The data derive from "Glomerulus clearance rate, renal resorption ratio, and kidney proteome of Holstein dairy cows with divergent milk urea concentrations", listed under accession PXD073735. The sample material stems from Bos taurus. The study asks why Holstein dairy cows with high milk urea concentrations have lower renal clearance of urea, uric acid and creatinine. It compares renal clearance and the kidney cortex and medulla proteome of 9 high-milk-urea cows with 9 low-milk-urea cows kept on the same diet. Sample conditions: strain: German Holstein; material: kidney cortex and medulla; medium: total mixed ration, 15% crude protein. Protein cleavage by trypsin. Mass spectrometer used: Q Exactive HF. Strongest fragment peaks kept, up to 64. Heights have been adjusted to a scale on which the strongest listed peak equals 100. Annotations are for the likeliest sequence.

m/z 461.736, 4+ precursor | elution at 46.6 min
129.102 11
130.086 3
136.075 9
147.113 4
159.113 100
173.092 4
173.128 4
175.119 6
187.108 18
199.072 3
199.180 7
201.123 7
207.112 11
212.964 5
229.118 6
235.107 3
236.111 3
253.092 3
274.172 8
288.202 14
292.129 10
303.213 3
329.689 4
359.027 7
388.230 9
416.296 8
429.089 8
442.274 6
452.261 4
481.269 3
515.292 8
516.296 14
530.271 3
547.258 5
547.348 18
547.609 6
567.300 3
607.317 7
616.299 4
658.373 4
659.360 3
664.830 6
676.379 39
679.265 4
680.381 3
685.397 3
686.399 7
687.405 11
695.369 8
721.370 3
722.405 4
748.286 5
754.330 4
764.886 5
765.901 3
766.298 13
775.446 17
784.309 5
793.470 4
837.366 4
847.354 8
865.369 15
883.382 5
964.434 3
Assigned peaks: y(1)-H2O = 129.102; y(1)-NH3 = 130.086; y(1) = 147.113; a(2) = 159.113; int. SL-CO = 173.128; b(2) = 187.108; int. SL = 201.123; int. VE = 229.118; int. DH = 253.092; y(4)^2 = 274.172; y(2) = 303.213; y(5)-H2O^2 = 329.689; y(6)^2 = 388.230; y(3) = 416.296; y(9)-NH3^2 = 530.271; y(4) = 547.348; y(10)^2 = 607.317; y(5)-H2O = 658.373; y(5)-NH3 = 659.360; y(11)^2 = 664.830; y(5) = 676.379; y(12)^2 = 721.370; y(13)^2 = 764.886; y(6) = 775.446; b(8)-H2O = 865.369; b(8) = 883.382
Ranking:
1) SVESLDHDSVVEMIRK - 99%
Chemical formula: C77H130N22O28S
Explained intensity: 58%
Bonds covered: 12 of 15
Protein match: Na(+)/H(+) exchange regulatory cofactor NHE-RF3 (PDZK1, Q3T0X8)
Residues: 294-309
Taxon: Bos taurus
Measured neutral mass: 1842.915 Da
Residues the ladder does not order: S1-V2, H7-D8, S9-V10